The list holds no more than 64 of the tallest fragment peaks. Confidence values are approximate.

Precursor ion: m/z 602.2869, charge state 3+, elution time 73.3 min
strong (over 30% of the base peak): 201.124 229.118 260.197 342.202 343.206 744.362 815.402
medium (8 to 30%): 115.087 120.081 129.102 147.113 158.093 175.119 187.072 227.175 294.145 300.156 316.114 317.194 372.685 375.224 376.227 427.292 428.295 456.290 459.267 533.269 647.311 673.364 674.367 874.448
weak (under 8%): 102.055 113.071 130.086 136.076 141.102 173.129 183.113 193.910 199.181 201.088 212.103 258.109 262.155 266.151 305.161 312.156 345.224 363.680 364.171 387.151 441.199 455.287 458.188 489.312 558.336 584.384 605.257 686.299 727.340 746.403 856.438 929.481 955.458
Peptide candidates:
* DLAGEEAFR(cit)APNTDAAR (confidence 99%)
Modifications: citrullination on R9
Monoisotopic mass: 1803.8388 Da
Precursor error: +0.1 ppm
Protein's organism: Homo sapiens
Measured neutral mass: 1803.839 Da
Fragment assignments:
201.124	a2
744.362	y7
229.118	b2
815.402	y8
372.685	y7^2
120.081	Imm-F
647.311	y6
175.119	y1
187.072	int(GE)
533.269	y5
317.194	y3
300.156	b3
316.114	int(GEE)
158.093	y1-NH3
102.055	Imm-E
387.151	int(AGEE)
686.299	b7
364.171	y7-NH3^2
955.458	y9-NH3
212.103	int(PN)
727.340	y7-NH3
305.161	int(FR(cit))
258.109	int(AGE)
201.088	int(EA)
363.680	y7-H2O^2

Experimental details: Material from Homo sapiens was analysed. The sample: material: saliva; clinical group: healthy; fraction: 8. enzyme=trypsin. Fragmentation type: HCD.